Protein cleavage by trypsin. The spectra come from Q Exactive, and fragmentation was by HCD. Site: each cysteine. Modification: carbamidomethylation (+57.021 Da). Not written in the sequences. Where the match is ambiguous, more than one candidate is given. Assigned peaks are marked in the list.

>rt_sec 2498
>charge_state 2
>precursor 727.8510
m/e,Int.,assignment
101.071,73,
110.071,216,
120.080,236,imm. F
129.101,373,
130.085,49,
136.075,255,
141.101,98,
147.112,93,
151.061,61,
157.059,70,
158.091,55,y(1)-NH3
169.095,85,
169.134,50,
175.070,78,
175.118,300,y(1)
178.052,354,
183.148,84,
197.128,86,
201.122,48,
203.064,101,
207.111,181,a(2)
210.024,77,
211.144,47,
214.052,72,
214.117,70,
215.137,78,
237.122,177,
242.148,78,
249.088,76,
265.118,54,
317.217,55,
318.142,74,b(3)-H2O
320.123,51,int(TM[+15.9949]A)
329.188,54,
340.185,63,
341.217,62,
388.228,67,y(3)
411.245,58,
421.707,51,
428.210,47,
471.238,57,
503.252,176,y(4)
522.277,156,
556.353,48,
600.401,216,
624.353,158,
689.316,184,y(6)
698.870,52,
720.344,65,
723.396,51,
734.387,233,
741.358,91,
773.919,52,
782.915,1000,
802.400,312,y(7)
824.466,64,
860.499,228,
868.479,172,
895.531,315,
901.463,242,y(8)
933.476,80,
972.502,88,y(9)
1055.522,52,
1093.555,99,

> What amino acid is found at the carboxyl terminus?
R (arginine).

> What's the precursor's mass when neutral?
It comes to 1453.687 Da, via (m/z − 1.00728) × 2.

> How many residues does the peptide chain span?
Residues: 13.

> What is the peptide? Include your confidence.
SFTM[+15.9949]AVIADDNVR - highly likely, 90%